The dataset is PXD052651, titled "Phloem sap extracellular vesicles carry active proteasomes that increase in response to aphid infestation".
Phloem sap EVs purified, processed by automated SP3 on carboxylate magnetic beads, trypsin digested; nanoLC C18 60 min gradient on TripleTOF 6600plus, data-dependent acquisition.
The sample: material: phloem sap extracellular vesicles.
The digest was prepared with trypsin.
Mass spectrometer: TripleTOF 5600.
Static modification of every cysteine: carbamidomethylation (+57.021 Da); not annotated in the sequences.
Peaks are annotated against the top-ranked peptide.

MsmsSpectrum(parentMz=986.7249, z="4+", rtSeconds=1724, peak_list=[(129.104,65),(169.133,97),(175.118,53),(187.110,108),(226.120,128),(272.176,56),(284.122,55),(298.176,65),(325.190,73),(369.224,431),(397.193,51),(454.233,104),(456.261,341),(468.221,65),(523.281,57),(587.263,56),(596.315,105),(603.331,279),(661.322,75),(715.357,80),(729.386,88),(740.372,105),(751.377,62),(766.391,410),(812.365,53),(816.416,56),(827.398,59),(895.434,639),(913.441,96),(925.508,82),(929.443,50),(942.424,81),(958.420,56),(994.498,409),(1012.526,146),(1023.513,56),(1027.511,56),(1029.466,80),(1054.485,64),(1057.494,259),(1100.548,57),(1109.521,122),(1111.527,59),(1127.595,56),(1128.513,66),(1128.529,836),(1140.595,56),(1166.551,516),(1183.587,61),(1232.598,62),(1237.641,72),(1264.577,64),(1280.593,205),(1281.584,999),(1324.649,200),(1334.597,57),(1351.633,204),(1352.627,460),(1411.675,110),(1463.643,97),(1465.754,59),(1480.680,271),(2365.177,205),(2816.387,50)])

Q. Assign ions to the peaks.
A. 175.118 y1 +R | 272.176 y2 +P | 369.224 y3 +P | 456.261 y4 +S | 603.331 y5 +F | 766.391 y6 +Y | 895.434 y7 +E | 994.498 y8 +V | 1109.521 y9 +D | 1166.551 y10 +G | 1280.593 y11 +N | 1351.633 y12 +A | 1480.680 y13 +E | 2816.387 y26 | 187.110 b2 +VS | 661.322 b7 | 929.443 b10 +PNG | 1057.494 b11 +Q | 1128.529 b12 +A | 1324.649 b14 +PV | 1411.675 b15 +S | 2365.177 b24 | 1232.598 b25^2 +V | 1334.597 y12-17 | 1463.643 y13-17 | 284.122 b3-18 | 740.372 b8-18 | 913.441 b19-17^2 | 226.120 internal-PQ | 298.176 internal-PLS | 325.190 internal-PQV | 454.233 internal-PQVE | 468.221 internal-PNGQA

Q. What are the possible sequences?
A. VSDSGSKPNGQAPVSSTDKPLSPQVEANGDVEYFSPPR
Confidence: 0.99

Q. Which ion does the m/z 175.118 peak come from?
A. m/z 175.118 is assigned as y1, that is, the last residue (R), charge 1+.

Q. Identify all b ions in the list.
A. b2, b7, b10, b11, b12, b14, b15, b24 and b25.

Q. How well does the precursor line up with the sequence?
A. The expected m/z is 986.7291, making the error -4.2 ppm.

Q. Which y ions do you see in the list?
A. y1, y2, y3, y4, y5, y6, y7, y8, y9, y10, y11, y12, y13 and y26.